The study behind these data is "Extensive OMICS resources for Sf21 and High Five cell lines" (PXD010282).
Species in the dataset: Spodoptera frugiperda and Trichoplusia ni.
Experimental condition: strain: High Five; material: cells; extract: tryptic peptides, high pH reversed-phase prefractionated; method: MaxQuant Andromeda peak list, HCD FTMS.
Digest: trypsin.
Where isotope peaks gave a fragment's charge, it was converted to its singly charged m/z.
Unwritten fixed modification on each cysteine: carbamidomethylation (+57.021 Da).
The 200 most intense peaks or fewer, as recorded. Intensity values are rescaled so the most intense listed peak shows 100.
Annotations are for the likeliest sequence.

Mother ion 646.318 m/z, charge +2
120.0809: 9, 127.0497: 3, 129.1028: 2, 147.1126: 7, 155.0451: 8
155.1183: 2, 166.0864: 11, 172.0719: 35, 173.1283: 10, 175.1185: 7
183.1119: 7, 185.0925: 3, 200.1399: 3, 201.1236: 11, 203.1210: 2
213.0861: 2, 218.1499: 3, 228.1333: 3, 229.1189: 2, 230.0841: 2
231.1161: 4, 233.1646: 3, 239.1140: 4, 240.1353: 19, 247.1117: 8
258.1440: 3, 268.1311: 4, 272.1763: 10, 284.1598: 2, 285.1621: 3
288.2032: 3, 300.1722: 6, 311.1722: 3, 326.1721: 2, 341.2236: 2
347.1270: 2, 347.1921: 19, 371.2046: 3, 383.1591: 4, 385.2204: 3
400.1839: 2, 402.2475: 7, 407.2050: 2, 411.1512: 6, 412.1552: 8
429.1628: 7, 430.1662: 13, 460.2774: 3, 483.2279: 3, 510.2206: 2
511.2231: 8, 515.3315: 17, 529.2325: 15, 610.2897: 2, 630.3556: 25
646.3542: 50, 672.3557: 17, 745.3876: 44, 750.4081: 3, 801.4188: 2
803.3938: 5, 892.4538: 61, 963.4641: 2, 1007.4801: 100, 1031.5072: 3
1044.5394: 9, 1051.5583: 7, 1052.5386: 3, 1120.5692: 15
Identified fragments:
y1 +R	175.1185
y2 +L	288.2032
y3 +N	402.2475
y4 +L	515.3315
y5 +D	630.3556
y6 +D	745.3876
y7 +F	892.4538
y8 +D	1007.4801
y9 +I	1120.5692
b2 +GN	172.0719
b4 +ID	400.1839
y3-NH3	385.2204
b2-NH3	155.0451
b3-NH3	268.1311
b4-NH3	383.1591
int NI-CO	200.1399
int ID-CO	201.1236
int NI	228.1333
int ID	229.1189
immonium F	120.0809
Putative IDs:
- GNIDFDDLNLR [secure, 99%]
Mods: none; Chemical formula: C55H86N16O20; Calculated mass: 1290.6204 Da; Taxon: Trichoplusia ni; Residues whose order the peaks leave open: G1-N2